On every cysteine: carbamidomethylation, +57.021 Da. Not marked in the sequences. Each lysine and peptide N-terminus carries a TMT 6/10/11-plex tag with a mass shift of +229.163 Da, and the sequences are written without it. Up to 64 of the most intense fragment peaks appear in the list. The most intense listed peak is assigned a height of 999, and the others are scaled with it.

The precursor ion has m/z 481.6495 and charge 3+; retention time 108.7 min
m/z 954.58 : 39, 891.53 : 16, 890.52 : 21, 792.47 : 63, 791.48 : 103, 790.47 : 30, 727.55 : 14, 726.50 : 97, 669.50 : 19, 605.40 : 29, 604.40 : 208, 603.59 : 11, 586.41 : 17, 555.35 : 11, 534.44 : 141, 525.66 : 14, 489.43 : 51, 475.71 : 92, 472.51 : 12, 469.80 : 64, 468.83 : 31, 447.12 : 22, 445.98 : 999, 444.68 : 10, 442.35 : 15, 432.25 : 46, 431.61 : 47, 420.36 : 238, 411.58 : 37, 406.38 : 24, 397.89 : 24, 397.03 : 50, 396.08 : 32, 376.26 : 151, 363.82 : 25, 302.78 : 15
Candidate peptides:
#1 IVLNGIDLK | secure
Mods: only the fixed ones
Calculated monoisotopic mass: 1441.9274 Da
Mass error: -0.5 ppm
Explained intensity: 41%
Cleavages seen: 6 of 8
Protein match: UDP-N-acetylglucosamine--peptide N-acetylglucosaminyltransferase 110 kDa subunit (OGT, O15294)
Location: 734-742
Precursor neutral mass: 1441.927 Da
Residues whose order the peaks leave open: I1-V2, L3-N4
Identified fragments:
420.36	b6^2
604.40	y3
376.26	y1
534.44	b8^2
726.50	b5
475.71	precursor-H2O^3
489.43	y2
954.58	b7
468.83	b7-H2O^2
605.40	y3 iso1
363.82	b5^2
669.50	b4
442.35	b2
727.55	b5 iso1

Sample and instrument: Sample from Homo sapiens. Recorded for this sample: fraction: 2. Digestion of the proteins employed trypsin. Instrument: Orbitrap Fusion Lumos (fragmentation by CID). Expect fragment mass errors of up to 0.5 m/z.